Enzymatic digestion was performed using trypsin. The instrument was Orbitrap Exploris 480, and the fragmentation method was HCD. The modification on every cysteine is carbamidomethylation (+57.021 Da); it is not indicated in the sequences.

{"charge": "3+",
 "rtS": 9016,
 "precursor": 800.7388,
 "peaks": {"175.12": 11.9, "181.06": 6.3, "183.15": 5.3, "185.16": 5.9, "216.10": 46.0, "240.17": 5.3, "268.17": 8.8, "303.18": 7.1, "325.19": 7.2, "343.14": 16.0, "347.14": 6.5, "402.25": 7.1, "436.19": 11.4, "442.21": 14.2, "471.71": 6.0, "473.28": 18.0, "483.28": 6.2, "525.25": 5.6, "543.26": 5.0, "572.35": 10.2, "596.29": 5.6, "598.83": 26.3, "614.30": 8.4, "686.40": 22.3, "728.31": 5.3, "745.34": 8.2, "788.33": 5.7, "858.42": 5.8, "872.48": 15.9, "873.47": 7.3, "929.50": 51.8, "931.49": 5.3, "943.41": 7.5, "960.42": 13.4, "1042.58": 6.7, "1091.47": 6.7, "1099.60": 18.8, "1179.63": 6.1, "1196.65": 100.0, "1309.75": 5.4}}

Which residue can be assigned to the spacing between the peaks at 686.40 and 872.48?
Difference 186.08, in line with tryptophan (W) (residue mass 186.08).

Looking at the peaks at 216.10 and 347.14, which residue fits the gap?
Observed 131.04, residue mass 131.04, matched to methionine (M).

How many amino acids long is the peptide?
It contains 22 residues.

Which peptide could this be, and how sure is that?
SQMPMNVTAMLPGLGWNVAVQR
Est. probability: 0.99
Alternatives: -

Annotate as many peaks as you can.
1196.65 y11, 929.50 y8, 216.10 b2, 598.83 y11^2, 686.40 y6, 1099.60 y10, 473.28 y4, 343.14 internal PMN, 872.48 y7, 442.21 internal PMNV, 960.42 b9, 175.12 y1, 572.35 y5, 268.17 internal LPG, 614.30 internal PMNVTA, 943.41 b9-NH3, 325.19 internal PGLG, 402.25 y3, 303.18 y2, 1091.47 b10, 1042.58 y9, 347.14 b3, 1179.63 y11-NH3, 788.33 b7, 1309.75 y12, 543.26 internal PMNVT

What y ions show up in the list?
y1, y2, y3, y4, y5, y6, y7, y8, y9, y10, y11 and y12.